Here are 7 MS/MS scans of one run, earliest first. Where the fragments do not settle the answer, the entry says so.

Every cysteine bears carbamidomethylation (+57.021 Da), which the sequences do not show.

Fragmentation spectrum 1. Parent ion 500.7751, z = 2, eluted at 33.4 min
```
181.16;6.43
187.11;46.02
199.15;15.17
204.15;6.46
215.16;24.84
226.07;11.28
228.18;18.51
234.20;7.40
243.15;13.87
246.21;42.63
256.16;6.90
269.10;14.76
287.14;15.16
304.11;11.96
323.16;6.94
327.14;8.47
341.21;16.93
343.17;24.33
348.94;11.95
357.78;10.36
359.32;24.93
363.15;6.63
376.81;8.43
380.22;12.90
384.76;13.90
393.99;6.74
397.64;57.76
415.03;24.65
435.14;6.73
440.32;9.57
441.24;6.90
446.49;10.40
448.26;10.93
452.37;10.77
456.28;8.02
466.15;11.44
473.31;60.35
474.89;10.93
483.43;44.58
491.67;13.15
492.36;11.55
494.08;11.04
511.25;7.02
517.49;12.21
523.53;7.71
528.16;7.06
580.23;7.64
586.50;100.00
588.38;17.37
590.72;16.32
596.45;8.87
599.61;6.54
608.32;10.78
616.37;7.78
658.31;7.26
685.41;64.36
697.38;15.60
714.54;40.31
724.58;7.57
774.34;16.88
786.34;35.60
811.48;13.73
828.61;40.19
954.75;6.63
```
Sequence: GDNQLNLVK, probability 0.95
Modifications: none
Elemental formula: C42H73N13O15
Precursor mass error: +0.7 ppm
Share of listed intensity explained: 37%
From protein: Isoleucine--tRNA ligase, cytoplasmic (Iars1, Q8BU30)
Residues: 1105-1113
Protein's organism: Mus musculus
Precursor neutral mass: 999.536 Da
Assignments: 246.21 is y2, 359.32 is y3, 473.31 is y4, 586.50 is y5, 714.54 is y6, 357.78 is y6++, 828.61 is y7, 287.14 is b3, 528.16 is b5, 228.18 is y2-H2O, 341.21 is y3-H2O, 456.28 is y4-NH3, 811.48 is y7-NH3, 269.10 is b3-H2O, 511.25 is b5-NH3, 491.67 is precursor-H2O++

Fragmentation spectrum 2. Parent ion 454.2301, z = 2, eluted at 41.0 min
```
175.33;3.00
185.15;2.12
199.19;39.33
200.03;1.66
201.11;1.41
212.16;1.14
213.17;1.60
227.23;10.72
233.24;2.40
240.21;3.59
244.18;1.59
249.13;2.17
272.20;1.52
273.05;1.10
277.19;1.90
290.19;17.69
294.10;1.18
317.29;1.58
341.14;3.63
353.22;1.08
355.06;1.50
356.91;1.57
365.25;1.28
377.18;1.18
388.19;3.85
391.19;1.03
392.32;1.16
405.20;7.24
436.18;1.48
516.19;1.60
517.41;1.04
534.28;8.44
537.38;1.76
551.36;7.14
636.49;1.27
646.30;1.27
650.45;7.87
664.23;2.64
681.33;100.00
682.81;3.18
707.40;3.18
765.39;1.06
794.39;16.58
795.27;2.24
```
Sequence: IIFEDDR, probability 0.95
Modifications: none
Elemental formula: C40H62N10O14
Precursor mass error: +1.0 ppm
Share of listed intensity explained: 77%
From protein: Adenosine 5'-monophosphoramidase HINT1 (Hint1, P70349)
Residues: 31-37
Protein's organism: Mus musculus
Precursor neutral mass: 906.446 Da
Assignments: 175.33 is y1, 290.19 is y2, 405.20 is y3, 534.28 is y4, 681.33 is y5, 341.14 is y5++, 794.39 is y6, 227.23 is b2, 388.19 is y3-NH3, 664.23 is y5-NH3, 199.19 is a2, 795.27 is y6 M+1

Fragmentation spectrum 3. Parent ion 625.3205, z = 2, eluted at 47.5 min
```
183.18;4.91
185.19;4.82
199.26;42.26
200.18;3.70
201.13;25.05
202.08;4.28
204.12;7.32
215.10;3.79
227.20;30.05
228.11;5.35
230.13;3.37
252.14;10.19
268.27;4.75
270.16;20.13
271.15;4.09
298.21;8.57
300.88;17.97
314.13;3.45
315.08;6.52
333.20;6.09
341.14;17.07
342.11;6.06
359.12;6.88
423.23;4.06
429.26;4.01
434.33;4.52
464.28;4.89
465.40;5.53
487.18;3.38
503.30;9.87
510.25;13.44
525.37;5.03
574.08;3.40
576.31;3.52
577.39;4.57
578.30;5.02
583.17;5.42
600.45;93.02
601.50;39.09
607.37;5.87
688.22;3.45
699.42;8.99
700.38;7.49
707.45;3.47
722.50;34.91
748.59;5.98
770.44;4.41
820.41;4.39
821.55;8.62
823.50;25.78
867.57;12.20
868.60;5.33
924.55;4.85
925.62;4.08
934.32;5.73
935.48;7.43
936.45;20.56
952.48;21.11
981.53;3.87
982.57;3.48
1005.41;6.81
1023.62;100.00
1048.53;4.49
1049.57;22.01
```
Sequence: ILAETPDSFEK, probability 0.80
Precursor neutral mass: 1248.626 Da
Assignments: 423.23 is y3, 510.25 is y4, 722.50 is y6, 823.50 is y7, 952.48 is y8, 1023.62 is y9, 227.20 is b2, 298.21 is b3, 935.48 is y8-NH3, 1005.41 is y9-H2O, 503.30 is y9-H2O++, 199.26 is a2, 270.16 is a3

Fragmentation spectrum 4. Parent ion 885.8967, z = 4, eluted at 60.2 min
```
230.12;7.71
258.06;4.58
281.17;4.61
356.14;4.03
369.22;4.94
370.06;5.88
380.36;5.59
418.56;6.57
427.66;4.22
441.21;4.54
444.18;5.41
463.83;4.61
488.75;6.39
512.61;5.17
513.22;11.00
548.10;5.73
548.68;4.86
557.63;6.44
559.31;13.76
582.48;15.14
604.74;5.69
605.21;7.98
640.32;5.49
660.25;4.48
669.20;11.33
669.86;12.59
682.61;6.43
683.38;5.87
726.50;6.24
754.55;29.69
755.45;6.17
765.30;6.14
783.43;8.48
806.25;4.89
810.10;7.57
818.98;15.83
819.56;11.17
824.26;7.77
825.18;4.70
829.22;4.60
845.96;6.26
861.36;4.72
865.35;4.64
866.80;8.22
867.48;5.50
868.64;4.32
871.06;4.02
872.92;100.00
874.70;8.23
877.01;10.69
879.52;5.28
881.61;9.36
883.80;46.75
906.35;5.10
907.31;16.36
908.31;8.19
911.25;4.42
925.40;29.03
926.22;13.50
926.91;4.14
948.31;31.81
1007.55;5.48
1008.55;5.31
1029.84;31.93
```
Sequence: AAPSHCSLTPCGEDYEEEGLELAPETDGRPPR, probability 0.90
Modifications: only the fixed ones
Elemental formula: C147H226N42O56S2
Precursor mass error: +0.2 ppm
Share of listed intensity explained: 58%
From protein: Rho guanine nucleotide exchange factor 40 (Arhgef40, Q3UPH7)
Residues: 1000-1031
Protein's organism: Mus musculus
Precursor neutral mass: 3539.558 Da
Assignments: 369.22 is y3, 582.48 is y5, 513.22 is y9++, 669.20 is y12++, 754.55 is y14++, 818.98 is y15++, 883.80 is y16++, 948.31 is y17++, 1029.84 is y18++, 872.92 is y23+++, 824.26 is b8, 925.40 is b9, 874.70 is y16-H2O++, 907.31 is b9-H2O, 881.61 is precursor-H2O++++, 825.18 is b8 M+1, 908.31 is b9-H2O M+1, 926.22 is b9 M+1

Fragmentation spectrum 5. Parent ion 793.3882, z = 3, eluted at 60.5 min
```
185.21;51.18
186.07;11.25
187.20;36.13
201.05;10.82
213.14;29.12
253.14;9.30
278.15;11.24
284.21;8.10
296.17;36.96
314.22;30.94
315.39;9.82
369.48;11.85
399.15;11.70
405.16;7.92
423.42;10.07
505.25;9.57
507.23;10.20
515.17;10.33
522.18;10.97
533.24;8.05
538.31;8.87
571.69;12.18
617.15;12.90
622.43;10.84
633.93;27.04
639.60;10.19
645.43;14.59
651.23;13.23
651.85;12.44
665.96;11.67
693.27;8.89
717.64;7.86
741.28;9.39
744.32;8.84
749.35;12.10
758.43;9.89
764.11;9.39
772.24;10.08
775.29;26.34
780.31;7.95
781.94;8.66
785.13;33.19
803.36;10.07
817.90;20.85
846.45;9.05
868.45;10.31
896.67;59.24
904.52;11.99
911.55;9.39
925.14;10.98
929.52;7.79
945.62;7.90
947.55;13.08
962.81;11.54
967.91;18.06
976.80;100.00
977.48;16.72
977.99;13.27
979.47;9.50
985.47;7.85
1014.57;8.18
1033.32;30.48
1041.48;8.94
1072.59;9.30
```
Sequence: IVTICGTSTDGMTHTQAVNLMK, probability 0.99
Modifications: only the fixed ones
Elemental formula: C98H168N28O34S3
Precursor mass error: -0.5 ppm
Share of listed intensity explained: 40%
From protein: Multiple PDZ domain protein (Mpdz, Q8VBX6)
Residues: 1898-1919
Protein's organism: Mus musculus
Precursor neutral mass: 2377.143 Da
Assignments: 278.15 is y2, 505.25 is y4, 803.36 is y7, 904.52 is y8, 1041.48 is y9, 665.96 is y12++, 896.67 is y17++, 976.80 is y18++, 1033.32 is y19++, 213.14 is b2, 314.22 is b3, 296.17 is b3-H2O, 985.47 is b19-H2O++, 185.21 is a2

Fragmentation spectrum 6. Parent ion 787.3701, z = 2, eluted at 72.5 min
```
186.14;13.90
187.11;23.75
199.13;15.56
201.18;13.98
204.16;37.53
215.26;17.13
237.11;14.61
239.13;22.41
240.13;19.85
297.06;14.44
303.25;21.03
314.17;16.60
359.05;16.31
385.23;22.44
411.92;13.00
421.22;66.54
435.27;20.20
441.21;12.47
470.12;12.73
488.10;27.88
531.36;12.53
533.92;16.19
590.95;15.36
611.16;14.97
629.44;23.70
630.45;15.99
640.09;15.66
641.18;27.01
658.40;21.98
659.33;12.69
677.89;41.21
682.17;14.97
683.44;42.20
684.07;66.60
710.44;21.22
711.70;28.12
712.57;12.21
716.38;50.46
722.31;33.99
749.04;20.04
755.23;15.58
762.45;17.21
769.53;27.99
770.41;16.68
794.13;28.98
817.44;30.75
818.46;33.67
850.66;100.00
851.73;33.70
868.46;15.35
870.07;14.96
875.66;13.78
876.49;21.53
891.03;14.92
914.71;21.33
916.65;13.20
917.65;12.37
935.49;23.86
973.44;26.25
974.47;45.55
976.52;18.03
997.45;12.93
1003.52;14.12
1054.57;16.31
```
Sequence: [Gln->pyro-Glu]-QCSELGVCAVSVGPK, probability 0.85
Modifications: cyclisation to pyroglutamate on the N-terminus
Elemental formula: C65H108N18O23S2
Precursor mass error: -1.2 ppm
Share of listed intensity explained: 13%
From protein: Nuclear factor NF-kappa-B p100 subunit (Nfkb2, Q9WTK5)
Residues: 113-127
Protein's organism: Mus musculus
Precursor neutral mass: 1572.726 Da
Assignments: 817.44 is y8, 916.65 is y9, 973.44 is y10, 359.05 is b3, 488.10 is b4, 658.40 is b6, 470.12 is b4-H2O, 640.09 is b6-H2O, 641.18 is b6-NH3

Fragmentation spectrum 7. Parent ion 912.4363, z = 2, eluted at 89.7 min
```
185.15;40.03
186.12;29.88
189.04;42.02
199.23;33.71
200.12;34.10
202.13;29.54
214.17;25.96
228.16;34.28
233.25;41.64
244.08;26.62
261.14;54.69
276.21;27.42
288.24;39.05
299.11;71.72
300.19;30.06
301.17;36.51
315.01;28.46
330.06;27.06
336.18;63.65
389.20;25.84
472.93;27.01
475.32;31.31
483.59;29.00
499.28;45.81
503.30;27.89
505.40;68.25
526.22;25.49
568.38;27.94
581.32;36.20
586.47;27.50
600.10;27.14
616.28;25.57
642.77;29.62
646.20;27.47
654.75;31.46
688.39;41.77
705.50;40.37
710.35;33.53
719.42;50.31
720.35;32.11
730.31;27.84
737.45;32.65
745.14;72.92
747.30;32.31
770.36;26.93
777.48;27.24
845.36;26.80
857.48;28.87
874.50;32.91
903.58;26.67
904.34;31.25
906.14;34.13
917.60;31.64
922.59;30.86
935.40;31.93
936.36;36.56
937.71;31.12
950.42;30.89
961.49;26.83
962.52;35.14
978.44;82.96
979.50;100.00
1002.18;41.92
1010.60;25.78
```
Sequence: MGFPSNIVDSAAENMIK, probability 0.85
Modifications: none
Elemental formula: C78H126N20O26S2
Precursor mass error: -0.7 ppm
Share of listed intensity explained: 23%
From protein: Succinate--CoA ligase [ADP-forming] subunit beta, mitochondrial (Sucla2, Q9Z2I9)
Residues: 226-242
Protein's organism: Mus musculus
Precursor neutral mass: 1822.858 Da
Assignments: 505.40 is y4, 705.50 is y6, 978.44 is y9, 745.14 is y14++, 189.04 is b2, 336.18 is b3, 747.30 is b7, 961.49 is b9, 845.36 is y8-H2O, 730.31 is b7-NH3, 616.28 is b6-H2O or y5-H2O, 903.58 is precursor-H2O++

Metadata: The specimen is from Mus musculus. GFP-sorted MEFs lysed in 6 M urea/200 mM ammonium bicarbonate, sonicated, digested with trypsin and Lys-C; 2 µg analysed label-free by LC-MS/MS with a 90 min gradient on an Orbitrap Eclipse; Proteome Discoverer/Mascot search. Experimental condition: material: oncogene-expressing (E1A, HRas G12V) mouse embryonic fibroblasts; genotype: Rnf144b knockdown (shRNA); medium: DMEM with 10% FBS. Protein digestion was performed with trypsin. Instrument: Orbitrap Eclipse, HCD. Fragment tolerance: 0.5 m/z.